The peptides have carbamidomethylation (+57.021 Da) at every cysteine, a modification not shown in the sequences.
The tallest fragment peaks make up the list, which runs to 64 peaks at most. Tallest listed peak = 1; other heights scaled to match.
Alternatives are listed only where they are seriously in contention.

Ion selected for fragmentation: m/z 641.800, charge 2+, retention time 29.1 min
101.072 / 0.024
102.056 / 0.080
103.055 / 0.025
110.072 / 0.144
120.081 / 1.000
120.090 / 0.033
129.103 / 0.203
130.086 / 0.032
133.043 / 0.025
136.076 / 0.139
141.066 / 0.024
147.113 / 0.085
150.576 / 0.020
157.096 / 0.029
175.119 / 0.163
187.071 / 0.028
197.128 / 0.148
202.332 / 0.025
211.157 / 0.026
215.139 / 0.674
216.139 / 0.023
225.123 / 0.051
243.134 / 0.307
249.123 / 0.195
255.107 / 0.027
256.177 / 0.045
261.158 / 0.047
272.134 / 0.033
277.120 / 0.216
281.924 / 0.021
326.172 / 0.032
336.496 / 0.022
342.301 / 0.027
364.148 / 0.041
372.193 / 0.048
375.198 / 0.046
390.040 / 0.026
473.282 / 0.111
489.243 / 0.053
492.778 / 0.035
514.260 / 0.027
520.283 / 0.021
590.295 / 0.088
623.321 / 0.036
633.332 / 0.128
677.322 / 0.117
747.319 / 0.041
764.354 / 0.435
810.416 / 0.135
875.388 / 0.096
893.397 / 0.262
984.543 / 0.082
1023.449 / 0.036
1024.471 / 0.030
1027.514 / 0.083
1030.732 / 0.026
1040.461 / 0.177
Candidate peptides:
#1 ELFESSTNNNK (99%)
Modified residues: none; Formula: C53H83N15O22; Explained intensity: 70%; Bonds covered: 9 of 10; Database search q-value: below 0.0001; Measured neutral mass: 1281.585 Da; Order not fixed by the main ion series: E1-L2
Annotation: 147.113 -> y(1); 261.158 -> y(2); 375.198 -> y(3); 489.243 -> y(4); 590.295 -> y(5); 677.322 -> y(6); 764.354 -> y(7); 893.397 -> y(8); 1040.461 -> y(9); 243.134 -> b(2); 129.103 -> y(1)-H2O; 130.086 -> y(1)-NH3; 747.319 -> y(7)-NH3; 875.388 -> y(8)-H2O; 1023.449 -> y(9)-NH3; 225.123 -> b(2)-H2O; 372.193 -> b(3)-H2O; 102.056 -> a(1); 215.139 -> a(2); 249.123 -> int(FE-CO); 277.120 -> int(FE); 364.148 -> int(FES); 120.081 -> immonium F

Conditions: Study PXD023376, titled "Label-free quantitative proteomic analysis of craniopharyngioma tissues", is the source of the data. The biological material was derived from Homo sapiens. Sample details: material: tumor tissue; clinical group: adamantinomatous craniopharyngioma. Digestion of the proteins employed trypsin. Spectra were acquired by HCD fragmentation; the instrument was Q Exactive Plus.